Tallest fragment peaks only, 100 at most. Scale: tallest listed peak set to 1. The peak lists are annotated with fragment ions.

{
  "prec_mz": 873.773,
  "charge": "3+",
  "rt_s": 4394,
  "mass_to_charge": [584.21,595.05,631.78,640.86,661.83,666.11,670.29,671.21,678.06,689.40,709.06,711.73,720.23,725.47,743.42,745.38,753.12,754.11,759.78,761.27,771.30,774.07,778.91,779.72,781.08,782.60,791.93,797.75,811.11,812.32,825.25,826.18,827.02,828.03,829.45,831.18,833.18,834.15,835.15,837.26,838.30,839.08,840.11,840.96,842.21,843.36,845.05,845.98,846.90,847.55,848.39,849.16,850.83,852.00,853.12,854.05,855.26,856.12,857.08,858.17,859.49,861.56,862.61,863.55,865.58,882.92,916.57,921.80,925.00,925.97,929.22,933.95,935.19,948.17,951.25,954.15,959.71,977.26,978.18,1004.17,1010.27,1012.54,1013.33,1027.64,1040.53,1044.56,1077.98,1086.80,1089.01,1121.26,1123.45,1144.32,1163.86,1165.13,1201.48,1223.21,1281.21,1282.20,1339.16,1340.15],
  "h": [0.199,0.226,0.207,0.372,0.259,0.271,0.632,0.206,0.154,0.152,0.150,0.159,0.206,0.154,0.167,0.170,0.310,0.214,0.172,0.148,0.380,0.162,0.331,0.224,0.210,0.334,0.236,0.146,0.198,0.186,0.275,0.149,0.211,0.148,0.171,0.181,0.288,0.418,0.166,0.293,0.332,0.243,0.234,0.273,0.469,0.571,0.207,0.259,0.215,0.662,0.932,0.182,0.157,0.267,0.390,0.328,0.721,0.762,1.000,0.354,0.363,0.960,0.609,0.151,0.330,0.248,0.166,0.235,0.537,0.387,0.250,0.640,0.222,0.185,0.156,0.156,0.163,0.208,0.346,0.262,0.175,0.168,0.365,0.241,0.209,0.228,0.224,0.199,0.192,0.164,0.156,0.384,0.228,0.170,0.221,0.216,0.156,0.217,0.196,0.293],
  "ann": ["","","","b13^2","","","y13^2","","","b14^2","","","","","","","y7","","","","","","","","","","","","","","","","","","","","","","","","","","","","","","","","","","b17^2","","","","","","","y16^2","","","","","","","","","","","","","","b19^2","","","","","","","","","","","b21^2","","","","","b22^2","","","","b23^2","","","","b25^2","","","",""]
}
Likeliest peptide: IHSGSVLASGEELPFGIATSAFDGTR
Probability: 99%
Calculated monoisotopic mass: 2618.2976 Da; Intensity explained: 17%; Residues whose order the peaks leave open: I1-G10, E11-L13, F15-I17, A18-T19, S20-A21, G24-T25

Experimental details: Untargeted LC-MS runs of samples labelled Opuntia (prickly pear cactus), in two groups coded E and EndoR that were acquired on different occasions. Protein digestion was performed with trypsin. Dissociation method: CID. Expect fragment mass errors of up to 0.5 m/z.